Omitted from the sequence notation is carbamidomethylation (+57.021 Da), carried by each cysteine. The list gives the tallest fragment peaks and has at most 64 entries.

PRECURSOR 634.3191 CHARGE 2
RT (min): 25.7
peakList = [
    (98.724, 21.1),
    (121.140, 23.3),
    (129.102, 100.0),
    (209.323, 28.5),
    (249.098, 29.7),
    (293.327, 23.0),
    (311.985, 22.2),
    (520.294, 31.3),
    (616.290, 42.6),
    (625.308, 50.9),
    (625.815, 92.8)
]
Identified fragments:
625.31 y5
129.10 y1-H2O
625.82 prec-NH3^2
Putative IDs: {"KEDNRYSDLK": "60%", "none of these": "40%"}
Neutral mass: 1266.624 Da

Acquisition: The study's record names Homo sapiens and Mus musculus. Proteins were subjected to digestion with trypsin. MS used: Q Exactive.